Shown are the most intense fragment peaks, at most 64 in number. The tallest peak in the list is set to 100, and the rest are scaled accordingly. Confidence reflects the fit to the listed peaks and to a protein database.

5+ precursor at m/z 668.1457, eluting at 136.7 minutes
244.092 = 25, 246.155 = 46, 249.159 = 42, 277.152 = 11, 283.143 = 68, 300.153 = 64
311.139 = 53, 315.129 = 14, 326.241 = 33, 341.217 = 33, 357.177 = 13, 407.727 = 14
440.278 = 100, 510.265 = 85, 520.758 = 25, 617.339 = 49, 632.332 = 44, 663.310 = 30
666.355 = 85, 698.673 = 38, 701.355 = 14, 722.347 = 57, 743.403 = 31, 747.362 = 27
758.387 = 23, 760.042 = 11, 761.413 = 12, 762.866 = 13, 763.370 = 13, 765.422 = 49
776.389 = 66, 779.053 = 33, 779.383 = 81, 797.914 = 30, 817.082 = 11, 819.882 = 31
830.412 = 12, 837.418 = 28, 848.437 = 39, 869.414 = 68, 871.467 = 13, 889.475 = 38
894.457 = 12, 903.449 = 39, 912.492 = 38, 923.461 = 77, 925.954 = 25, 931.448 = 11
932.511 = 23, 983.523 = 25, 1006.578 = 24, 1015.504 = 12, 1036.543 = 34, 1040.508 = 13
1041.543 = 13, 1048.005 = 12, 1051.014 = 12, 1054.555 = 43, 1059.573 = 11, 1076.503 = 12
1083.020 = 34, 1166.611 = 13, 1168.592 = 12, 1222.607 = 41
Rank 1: VLIYGAGSAGLGIADQIVNHM(ox)VTHGVDKEEAR
Confidence: 99%
Runners-up: none close
Monoisotopic mass: 3335.6932 Da
Error: -0.3 ppm
Bonds covered: 16 of 31
From protein: NAD-dependent malic enzyme, mitochondrial (MAE1, P36013)
Residues: 382-413
Protein's organism: Saccharomyces cerevisiae
Precursor neutral mass: 3335.692 Da
Assigned peaks: 779.383 -> y21+++ 13C; 869.414 -> y15++; 300.153 -> int(IAD); 722.347 -> y19+++; 246.155 -> y2+; 632.332 -> y5+; 1222.607 -> y11-H2O+; 903.449 -> y8+; 698.673 -> y18+++; 889.475 -> b10+; 1083.020 -> y19++; 326.241 -> b3+; 341.217 -> int(QIV); 779.053 -> y21+++; 743.403 -> b8-H2O+; 819.882 -> y14++; 837.418 -> y15-CH4SO++; 747.362 -> y6+; 520.758 -> y9++; 925.954 -> y16++; 315.129 -> int(ADQ); 871.467 -> b10-H2O+; 357.177 -> int(DQI); 763.370 -> y13++ 13C; 1040.508 -> y9+; 762.866 -> y13++; 1051.014 -> y19-CH4SO++; 761.413 -> b8+; 1059.573 -> b12+; 760.042 -> y20+++

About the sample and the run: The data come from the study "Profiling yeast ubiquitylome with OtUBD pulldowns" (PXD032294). Sample organism: Saccharomyces cerevisiae. Experimental condition: material: whole cell lysate, affinity pulldown eluate; medium: YPD; time: mid-exponential phase. The protein sample was treated with trypsin for digestion. The instrument was Q Exactive.